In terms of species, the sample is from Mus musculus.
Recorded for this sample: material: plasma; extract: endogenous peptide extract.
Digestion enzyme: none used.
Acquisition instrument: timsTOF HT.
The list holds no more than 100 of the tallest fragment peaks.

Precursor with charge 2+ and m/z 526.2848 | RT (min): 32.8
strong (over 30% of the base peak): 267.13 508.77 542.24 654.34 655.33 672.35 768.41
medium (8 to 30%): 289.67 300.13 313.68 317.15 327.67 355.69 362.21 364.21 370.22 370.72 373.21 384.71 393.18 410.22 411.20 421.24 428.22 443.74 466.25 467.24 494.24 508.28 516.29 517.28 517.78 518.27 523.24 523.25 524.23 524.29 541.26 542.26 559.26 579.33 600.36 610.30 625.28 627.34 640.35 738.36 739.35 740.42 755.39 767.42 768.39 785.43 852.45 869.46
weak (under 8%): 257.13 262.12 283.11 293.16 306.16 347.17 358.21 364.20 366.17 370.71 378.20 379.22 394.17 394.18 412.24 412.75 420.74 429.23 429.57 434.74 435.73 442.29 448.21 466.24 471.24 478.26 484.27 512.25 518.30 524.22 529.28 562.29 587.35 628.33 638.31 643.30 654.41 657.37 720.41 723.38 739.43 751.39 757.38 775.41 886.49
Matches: {"QGNKMLLTF": 0.99}
Modifications: none | Formula: C47H78N12O13S | Share of listed intensity explained: 42% | Bond coverage: 6 of 8 | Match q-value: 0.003 | Neutral mass: 1050.555 Da | Residues the ladder does not order: Q1-N3
Identified fragments:
ion	m/z
y2+	267.13
b3-NH3+	283.11
b3+	300.13
b6-H2O++	327.67
int. MLL	358.21
y3-H2O+	362.21
b4-H2O+	410.22
b4-NH3+	411.20
b4+	428.22
b8-H2O++	434.74
b8++	443.74
p-H2O++	517.28
b5-H2O+	541.26
b5-NH3+	542.24
b5+	559.26
b6-H2O+	654.34
b6-NH3+	655.33
b6+	672.35
b7-H2O+	767.42
b7-NH3+	768.41
b7+	785.43
b8-NH3+	869.46
b8+	886.49